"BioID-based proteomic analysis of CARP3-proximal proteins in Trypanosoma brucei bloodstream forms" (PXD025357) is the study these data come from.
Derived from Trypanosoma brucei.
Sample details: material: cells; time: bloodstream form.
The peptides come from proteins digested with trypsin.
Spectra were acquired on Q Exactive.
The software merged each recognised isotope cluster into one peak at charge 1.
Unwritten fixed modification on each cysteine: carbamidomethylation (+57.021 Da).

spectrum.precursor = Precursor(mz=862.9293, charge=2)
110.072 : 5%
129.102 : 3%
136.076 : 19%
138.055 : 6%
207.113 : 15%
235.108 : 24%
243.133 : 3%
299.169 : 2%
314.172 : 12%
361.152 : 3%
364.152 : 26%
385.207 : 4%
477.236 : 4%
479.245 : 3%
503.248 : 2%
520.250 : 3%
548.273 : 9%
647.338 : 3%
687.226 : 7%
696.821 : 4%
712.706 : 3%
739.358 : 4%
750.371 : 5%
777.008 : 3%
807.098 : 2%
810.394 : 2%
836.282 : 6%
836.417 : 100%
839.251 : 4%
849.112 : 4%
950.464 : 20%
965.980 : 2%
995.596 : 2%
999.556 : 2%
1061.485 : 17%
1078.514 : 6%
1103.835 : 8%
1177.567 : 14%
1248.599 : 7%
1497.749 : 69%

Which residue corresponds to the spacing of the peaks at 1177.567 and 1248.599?
The gap is 71.032, which matches alanine (A), residue mass 71.037.

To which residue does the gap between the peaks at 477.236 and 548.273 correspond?
Difference 71.037, in line with alanine (A) (residue mass 71.037).

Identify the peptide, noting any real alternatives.
#1 YAELAVQNPPYSSSAK (confidence 99%)

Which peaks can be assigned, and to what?
479.245 (y5) | 739.358 (y7) | 836.417 (y8) | 950.464 (y9) | 1078.514 (y10) | 1177.567 (y11) | 1248.599 (y12) | 235.108 (b2) | 364.152 (b3) | 477.236 (b4) | 548.273 (b5) | 647.338 (b6) | 129.102 (y1-H2O) | 1061.485 (y10-NH3) | 207.113 (a2) | 243.133 (int. EL) | 299.169 (int. AVQ) | 314.172 (int. AEL) | 385.207 (int. AELA) | 136.076 (immonium Y)

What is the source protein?
Proteasome subunit beta (Tb06.3A7.810, Q585C1), residues 258 to 273.

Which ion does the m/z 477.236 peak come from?
The peak at m/z 477.236 is assigned to b4, which represents the first 4 residues (YAEL), charge 1+.

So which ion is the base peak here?
It is y8 at m/z 836.417: the last 8 residues (PPYSSSAK), charge 1+.

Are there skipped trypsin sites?
Zero missed sites.